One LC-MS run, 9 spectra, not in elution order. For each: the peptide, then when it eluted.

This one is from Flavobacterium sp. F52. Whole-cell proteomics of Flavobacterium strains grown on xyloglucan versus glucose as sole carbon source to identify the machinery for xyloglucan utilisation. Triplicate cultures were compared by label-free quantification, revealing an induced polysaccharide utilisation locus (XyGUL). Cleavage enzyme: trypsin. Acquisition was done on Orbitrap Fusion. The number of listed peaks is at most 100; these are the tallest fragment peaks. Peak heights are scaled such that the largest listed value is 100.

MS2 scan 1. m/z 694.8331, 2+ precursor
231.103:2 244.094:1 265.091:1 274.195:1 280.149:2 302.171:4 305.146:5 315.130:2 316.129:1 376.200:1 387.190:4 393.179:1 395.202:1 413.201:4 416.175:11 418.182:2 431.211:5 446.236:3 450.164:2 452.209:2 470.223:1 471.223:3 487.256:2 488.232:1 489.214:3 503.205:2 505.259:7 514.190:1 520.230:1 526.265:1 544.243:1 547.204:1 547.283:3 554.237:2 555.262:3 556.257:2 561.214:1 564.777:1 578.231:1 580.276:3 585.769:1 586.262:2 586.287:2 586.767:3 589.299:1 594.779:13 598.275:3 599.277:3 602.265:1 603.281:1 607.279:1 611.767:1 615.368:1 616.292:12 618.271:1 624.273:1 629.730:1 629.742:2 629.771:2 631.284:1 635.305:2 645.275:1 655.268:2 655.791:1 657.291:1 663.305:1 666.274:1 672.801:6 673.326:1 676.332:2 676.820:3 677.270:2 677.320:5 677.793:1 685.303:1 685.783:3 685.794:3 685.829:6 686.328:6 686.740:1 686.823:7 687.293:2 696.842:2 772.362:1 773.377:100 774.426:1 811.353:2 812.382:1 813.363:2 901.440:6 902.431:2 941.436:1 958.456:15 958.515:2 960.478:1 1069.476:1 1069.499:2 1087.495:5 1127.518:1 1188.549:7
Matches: {"SITEGQPETAAER": "confident"}
Peak labels:
773.38  y7
958.46  y9
594.78  y11++
616.29  b6
416.18  internal TEGQ
1188.55  y11
686.33  prec-NH3++
685.83  prec-H2O++
901.44  y8
431.21  b4
1087.50  y10
387.19  y7++
413.20  b4-H2O
302.17  b3
547.28  y5
446.24  y4
471.22  y9-NH3++
598.28  b6-H2O
586.77  y11-NH3++ 13C
586.26  y11-NH3++
676.33  y6
315.13  internal EGQ
1069.50  y10-H2O
941.44  y9-NH3
470.22  b5-H2O
585.77  y11-H2O++
488.23  b5
Eluted at 14.6 min

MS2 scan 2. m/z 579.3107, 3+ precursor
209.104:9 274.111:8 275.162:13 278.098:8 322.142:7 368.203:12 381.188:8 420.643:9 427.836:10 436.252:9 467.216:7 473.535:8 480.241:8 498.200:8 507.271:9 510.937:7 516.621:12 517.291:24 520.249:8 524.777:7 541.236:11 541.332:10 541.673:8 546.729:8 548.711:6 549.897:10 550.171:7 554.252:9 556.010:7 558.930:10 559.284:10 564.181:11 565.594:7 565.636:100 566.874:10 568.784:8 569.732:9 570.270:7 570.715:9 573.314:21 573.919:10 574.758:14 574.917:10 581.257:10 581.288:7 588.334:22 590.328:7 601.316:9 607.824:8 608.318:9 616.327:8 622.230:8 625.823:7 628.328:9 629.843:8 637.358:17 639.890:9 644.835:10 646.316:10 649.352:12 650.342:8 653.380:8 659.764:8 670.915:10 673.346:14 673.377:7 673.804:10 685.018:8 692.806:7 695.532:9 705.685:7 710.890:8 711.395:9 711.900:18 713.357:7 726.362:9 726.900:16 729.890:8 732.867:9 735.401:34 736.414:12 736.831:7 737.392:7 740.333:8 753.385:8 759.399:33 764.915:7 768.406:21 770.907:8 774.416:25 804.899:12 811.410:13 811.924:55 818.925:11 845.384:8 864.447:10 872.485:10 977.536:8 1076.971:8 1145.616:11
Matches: {"ISDFKPAIEFAIQEK": "confident"}
Peak labels:
811.92  y14++
735.40  y6
759.40  b7
517.29  y4
588.33  y5
768.41  y13++
573.31  y10++
637.36  y11++
368.20  y6++
1145.62  y10
864.45  y7
872.49  b8
601.32  b11-H2O++
711.40  y12++ 13C
710.89  y12++
977.54  y8
524.78  y9++
Eluted at 38.0 min

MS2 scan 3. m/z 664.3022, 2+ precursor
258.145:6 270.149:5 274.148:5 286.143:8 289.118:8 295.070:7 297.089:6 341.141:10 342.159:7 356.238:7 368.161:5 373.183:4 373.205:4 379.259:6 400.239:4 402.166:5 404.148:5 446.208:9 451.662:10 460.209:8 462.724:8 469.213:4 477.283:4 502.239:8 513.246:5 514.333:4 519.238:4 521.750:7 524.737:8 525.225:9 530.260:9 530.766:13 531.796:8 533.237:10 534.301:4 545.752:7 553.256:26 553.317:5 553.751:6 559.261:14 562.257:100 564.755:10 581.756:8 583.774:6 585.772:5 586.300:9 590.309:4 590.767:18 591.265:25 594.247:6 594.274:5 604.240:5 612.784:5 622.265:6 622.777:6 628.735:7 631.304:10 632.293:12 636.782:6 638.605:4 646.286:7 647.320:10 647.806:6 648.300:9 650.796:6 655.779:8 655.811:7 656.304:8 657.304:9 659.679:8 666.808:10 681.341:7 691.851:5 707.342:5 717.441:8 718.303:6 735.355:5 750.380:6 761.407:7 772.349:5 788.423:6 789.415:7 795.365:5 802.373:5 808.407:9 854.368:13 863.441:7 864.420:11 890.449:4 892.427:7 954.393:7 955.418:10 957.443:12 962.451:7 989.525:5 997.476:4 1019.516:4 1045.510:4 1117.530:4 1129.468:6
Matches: {"FGPATM[Oxidation]LDGM[Oxidation]QK": "confident"}
Peak labels:
562.26  y10++
553.26  y10-H2O++
591.27  y11++ 13C
590.77  y11++
854.37  y7
955.42  y8
530.26  y10-CH4SO++
581.76  y11-H2O++
655.78  prec-NH3++
962.45  y9-CH4SO
594.25  y5
258.15  y2-NH3
707.34  y6
373.18  b4
Eluted at 21.2 min

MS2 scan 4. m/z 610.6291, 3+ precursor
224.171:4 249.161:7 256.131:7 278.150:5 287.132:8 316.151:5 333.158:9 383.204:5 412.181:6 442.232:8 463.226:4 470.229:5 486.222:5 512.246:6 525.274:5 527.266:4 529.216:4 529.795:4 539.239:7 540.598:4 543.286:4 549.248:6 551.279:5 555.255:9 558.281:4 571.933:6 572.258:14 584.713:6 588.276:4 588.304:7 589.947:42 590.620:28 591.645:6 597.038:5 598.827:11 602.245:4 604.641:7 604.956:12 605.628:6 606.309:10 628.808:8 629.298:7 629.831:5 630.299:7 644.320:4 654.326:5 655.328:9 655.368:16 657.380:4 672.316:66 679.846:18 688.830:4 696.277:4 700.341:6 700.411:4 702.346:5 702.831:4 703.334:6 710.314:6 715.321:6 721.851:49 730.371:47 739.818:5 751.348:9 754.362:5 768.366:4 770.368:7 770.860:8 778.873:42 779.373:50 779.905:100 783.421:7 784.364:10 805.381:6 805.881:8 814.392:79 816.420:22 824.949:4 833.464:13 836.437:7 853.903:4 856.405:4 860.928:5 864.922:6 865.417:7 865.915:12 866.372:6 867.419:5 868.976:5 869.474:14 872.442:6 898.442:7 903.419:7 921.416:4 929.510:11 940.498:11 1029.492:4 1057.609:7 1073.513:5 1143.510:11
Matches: {"TTANVSLDMDKVNYMK": "confident"}
Peak labels:
814.39  y14++
672.32  y11++
779.37  y13++ 13C
721.85  y12++
778.87  y13++
572.26  y9++
604.96  prec-NH3+++
865.92  y15++ 13C2
1143.51  y9
555.26  y4
805.88  y14-NH3++
287.13  internal TAN
628.81  y10++
256.13  b3-H2O
865.42  y15++ 13C
770.37  y13-NH3++
805.38  y14-H2O++
864.92  y15++
278.15  y2
316.15  internal SLD
654.33  y5
383.20  y6-NH3++
856.41  y15-NH3++
Eluted at 28.5 min

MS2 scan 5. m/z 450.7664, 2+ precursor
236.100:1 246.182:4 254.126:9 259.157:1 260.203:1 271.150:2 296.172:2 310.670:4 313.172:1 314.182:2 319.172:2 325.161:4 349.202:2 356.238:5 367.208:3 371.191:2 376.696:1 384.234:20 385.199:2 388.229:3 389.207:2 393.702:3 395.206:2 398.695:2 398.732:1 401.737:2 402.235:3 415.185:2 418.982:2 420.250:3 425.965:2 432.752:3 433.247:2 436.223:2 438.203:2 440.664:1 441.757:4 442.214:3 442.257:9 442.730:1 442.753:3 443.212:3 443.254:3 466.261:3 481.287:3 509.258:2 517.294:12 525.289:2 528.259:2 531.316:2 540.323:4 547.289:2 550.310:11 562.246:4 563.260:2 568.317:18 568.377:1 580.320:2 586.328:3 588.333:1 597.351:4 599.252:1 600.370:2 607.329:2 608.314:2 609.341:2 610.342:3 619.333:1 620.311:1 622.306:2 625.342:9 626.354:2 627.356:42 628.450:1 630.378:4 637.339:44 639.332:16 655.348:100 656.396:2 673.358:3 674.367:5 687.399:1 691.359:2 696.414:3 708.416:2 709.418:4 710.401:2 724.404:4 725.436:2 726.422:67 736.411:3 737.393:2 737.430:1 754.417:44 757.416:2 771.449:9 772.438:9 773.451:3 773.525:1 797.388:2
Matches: {"NRLPSSVK": "confident"}
Peak labels:
655.35  b6
726.42  a7
754.42  b7
637.34  b6-H2O
627.36  a6
384.23  b3
568.32  b5
517.29  y5
550.31  b5-H2O
442.26  prec-NH3++
254.13  b2-NH3
356.24  a3
540.32  a5
630.38  y6
441.76  prec-H2O++
246.18  y2
736.41  b7-H2O
367.21  b3-NH3
481.29  b4
402.24  y4-H2O
420.25  y4
271.15  b2
319.17  b6-H2O++
737.39  b7-NH3
371.19  internal PSSV
Eluted at 11.4 min

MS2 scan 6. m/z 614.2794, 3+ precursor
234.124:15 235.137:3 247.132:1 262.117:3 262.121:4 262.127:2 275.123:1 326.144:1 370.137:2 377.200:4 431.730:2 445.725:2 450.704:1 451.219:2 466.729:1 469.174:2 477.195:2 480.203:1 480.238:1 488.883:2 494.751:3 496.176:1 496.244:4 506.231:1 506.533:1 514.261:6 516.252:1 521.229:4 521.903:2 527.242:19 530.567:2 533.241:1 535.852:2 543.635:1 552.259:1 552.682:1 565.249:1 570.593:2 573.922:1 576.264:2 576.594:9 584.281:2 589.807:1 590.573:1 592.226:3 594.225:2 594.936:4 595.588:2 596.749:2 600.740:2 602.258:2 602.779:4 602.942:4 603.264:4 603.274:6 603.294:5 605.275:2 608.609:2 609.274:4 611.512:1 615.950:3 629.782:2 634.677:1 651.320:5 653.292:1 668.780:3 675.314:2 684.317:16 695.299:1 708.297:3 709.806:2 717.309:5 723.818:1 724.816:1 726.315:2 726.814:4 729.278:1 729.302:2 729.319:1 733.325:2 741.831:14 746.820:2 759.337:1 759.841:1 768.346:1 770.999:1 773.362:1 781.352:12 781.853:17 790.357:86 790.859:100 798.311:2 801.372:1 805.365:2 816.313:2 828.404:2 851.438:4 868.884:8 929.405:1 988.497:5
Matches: {"NFPDYTDHSIHHTEK": "confident"}
Peak labels:
790.86  y13++ 13C
790.36  y13++
527.24  y13+++
781.85  y13-NH3++
684.32  y11++
234.12  a2
741.83  y12++
781.35  y13-H2O++
514.26  y4
651.32  y5
988.50  y8
377.20  y3
262.12  b2
602.78  y10++
851.44  y7
496.24  y4-H2O
592.23  internal PDYTD
494.75  y8++
675.31  y11-H2O++
576.26  y14+++
608.61  prec-NH3+++
733.33  y12-NH3++
477.20  internal PDYT
275.12  internal HH
552.26  y9++
729.28  internal PDYTDH
723.82  b12-H2O++
Eluted at 15.7 min

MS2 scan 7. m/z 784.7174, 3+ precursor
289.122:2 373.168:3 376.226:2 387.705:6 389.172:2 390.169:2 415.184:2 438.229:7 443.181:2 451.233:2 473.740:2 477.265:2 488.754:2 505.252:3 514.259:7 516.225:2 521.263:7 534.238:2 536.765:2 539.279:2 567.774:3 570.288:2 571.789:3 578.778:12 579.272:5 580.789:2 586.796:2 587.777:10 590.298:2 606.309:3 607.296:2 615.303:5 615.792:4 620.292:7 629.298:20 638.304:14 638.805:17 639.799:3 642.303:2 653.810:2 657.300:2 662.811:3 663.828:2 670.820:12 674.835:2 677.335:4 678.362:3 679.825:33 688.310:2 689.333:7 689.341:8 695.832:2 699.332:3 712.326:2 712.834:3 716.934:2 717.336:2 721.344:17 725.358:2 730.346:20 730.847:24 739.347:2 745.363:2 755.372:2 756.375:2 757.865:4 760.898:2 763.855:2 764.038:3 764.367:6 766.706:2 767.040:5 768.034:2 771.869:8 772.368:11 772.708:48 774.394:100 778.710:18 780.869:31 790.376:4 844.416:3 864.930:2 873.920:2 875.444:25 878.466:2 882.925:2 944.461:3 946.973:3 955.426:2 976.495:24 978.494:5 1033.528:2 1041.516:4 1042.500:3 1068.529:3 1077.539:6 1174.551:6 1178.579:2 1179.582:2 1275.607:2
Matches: {"TDATAKPASTTETTTTPAETAASK": "confident"}
Peak labels:
774.39  y8
679.83  b14-H2O++
780.87  b16-H2O++
875.44  y9
730.85  b15-NH3++
976.50  y10
629.30  b13-H2O++
730.35  b15-H2O++
778.71  prec-H2O+++
638.81  b13++ 13C
638.30  b13++
578.78  b12-H2O++
587.78  b12++
514.26  b11-H2O++
438.23  y9++
1077.54  y11
387.71  y8++
1174.55  b12
579.27  b12-NH3++
677.34  y7
790.38  y16-NH3++
944.46  b10
946.97  y19++
606.31  y6
373.17  internal AETA
1068.53  y22++
1179.58  y12 13C
873.92  b18++
756.38  b8
864.93  b18-H2O++
539.28  y11++
695.83  y14-H2O++
376.23  y4
389.17  b4
580.79  y12-H2O++
739.35  b15++
755.37  y15++
882.93  y18++
1178.58  y12
488.75  y10++
477.27  y5
1275.61  b13
570.29  b6-H2O
Eluted at 13.7 min

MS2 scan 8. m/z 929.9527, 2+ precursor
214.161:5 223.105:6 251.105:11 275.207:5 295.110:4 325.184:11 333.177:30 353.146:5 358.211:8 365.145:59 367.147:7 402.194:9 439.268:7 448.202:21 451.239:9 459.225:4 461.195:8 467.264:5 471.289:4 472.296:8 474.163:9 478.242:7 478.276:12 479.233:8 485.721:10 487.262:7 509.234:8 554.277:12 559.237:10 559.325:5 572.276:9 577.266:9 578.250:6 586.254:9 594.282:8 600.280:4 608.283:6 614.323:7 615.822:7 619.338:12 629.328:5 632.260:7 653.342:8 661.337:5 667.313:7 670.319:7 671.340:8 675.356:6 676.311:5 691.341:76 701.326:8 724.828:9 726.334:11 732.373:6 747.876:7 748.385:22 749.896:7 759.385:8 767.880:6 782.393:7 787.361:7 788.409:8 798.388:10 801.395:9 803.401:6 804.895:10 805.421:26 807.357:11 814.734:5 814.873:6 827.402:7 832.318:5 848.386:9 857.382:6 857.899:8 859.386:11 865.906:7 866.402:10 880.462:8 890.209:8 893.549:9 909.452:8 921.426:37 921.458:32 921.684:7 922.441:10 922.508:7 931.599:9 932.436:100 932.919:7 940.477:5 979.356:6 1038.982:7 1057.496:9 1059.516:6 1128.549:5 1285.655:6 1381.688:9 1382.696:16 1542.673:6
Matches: {"SYNLPVGAHLMVEDGEK": "confident"}
Peak labels:
691.34  y13++
365.15  b3
921.43  prec-NH3++
921.46  b9-H2O
333.18  y3
448.20  y4
1382.70  y13 13C
251.11  b2
807.36  y7
325.18  internal NLP
804.90  y15++
559.24  y5-H2O
922.44  b9-NH3
1381.69  y13
848.39  b16-NH3++
1057.50  y9
461.20  b4-NH3
747.88  y14++
223.11  a2
1128.55  y10
676.31  y6
Eluted at 32.3 min

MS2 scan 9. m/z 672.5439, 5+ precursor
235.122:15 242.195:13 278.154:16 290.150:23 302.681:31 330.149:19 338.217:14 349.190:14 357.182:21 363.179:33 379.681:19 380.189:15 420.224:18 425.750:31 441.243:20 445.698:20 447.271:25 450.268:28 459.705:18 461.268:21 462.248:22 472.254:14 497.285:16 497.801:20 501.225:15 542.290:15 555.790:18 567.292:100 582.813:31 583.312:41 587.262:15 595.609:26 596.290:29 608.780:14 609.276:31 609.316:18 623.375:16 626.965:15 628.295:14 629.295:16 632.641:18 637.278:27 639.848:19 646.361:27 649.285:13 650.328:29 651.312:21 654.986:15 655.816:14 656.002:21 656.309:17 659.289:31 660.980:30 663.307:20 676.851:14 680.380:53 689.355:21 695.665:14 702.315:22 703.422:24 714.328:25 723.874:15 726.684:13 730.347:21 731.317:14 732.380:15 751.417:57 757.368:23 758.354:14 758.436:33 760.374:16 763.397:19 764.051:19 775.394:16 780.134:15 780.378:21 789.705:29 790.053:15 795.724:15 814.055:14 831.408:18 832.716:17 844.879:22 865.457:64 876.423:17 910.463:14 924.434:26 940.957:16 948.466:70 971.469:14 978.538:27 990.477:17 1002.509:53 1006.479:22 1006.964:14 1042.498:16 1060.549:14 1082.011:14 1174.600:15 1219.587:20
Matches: {"IKPHQVFAAGDLADPHGTHEVC[Carbamidomethyl]LNAIFAAMK": "confident"}
Peak labels:
567.29  y5
948.47  y17++
865.46  y8
751.42  y7
680.38  y6
583.31  b11++ 13C
363.18  internal PHQ
659.29  internal PHGTHE
302.68  b5++
582.81  b11++
425.75  b7++
789.71  y22+++
978.54  y9
703.42  b6
290.15  internal FAA
462.25  internal PHQV
461.27  b8++
1219.59  y23++
831.41  y15++
609.32  internal PHQVF
632.64  y17+++
420.22  y4
278.15  y2
723.87  b14-NH3++
732.38  b14++
349.19  y3
Eluted at 39.6 min